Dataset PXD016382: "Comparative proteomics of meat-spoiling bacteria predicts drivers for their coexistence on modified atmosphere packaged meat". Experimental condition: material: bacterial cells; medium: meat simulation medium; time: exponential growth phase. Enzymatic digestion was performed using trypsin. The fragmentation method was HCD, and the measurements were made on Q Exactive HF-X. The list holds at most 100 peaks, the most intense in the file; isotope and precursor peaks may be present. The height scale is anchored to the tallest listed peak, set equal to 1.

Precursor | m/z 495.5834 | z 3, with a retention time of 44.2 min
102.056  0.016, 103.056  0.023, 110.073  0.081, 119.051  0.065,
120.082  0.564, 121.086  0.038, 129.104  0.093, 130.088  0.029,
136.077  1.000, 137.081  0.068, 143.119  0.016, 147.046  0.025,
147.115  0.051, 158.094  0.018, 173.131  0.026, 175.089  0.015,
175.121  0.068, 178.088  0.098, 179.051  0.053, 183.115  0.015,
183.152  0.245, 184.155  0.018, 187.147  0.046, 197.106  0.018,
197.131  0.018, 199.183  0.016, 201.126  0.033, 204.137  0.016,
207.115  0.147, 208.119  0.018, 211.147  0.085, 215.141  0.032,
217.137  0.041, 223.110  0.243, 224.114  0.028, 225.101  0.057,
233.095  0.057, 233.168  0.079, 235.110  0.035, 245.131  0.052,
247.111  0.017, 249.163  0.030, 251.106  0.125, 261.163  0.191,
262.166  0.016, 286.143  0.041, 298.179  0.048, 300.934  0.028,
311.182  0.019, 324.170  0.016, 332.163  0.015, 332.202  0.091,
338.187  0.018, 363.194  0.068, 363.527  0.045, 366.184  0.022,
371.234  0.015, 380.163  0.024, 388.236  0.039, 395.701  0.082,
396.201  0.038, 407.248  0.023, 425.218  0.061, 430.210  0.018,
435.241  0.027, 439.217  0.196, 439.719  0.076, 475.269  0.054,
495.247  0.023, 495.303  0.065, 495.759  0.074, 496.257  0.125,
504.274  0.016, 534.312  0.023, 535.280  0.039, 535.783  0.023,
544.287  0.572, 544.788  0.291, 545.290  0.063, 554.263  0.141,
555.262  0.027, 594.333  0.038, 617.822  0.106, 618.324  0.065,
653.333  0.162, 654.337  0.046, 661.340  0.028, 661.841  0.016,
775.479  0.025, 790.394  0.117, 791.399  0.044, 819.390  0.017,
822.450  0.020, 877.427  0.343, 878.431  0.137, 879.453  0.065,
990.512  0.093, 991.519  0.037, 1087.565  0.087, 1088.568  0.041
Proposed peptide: YSFPISHVESYR (0.99)
PTMs: none | Theoretical neutral mass: 1483.7096 Da | Mass error: +12.6 ppm | Backbone bonds with an ion: 11 of 11 | Order not shown by the fragments: none
Labelled peaks: 136.08 = Imm-Y, 544.29 = y9 2+, 120.08 = Imm-F, 877.43 = y7, 544.79 = y9 2+ 13C, 183.15 = internal PI-CO, 223.11 = a2, 439.22 = y7 2+, 653.33 = y5, 207.12 = internal SF-CO, 554.26 = y4, 878.43 = y7 13C, 251.11 = b2, 790.39 = y6, 617.82 = y10 2+, 990.51 = y8, 1087.57 = y9, 211.15 = internal PI, 395.70 = y6 2+, 110.07 = Imm-H, 439.72 = y7 2+ 13C, 363.19 = y9 3+, 175.12 = y1, 137.08 = Imm-Y 13C, 618.32 = y10 2+ 13C, 545.29 = y9 2+ 13C2, 425.22 = y3, 225.10 = internal SH, 233.10 = b2-H2O, 245.13 = internal FP, 298.18 = internal PIS, 654.34 = y5 13C, 363.53 = y9 3+ 13C, 791.40 = y6 13C, 1088.57 = y9 13C, 217.14 = internal FP-CO, 535.28 = y9-H2O 2+, 121.09 = Imm-F 13C, 396.20 = y6 2+ 13C, 991.52 = y8 13C, 235.11 = internal SF, 201.13 = internal IS, 661.34 = y11 2+, 224.11 = a2 13C, 435.24 = internal PISH, 555.26 = y4 13C, 173.13 = internal IS-CO, 380.16 = b3-H2O, 535.78 = y9-H2O 2+ 13C, 534.31 = internal PISHV, 366.18 = internal HVE, 430.21 = y7-H2O 2+, 158.09 = y1-NH3, 184.16 = internal PI-CO 13C, 208.12 = internal SF-CO 13C, 338.19 = y2, 197.11 = internal SH-CO, 102.06 = Imm-E, 324.17 = internal SHV, 661.84 = y11 2+ 13C, 183.12 = internal IS-H2O, 332.16 = internal SFP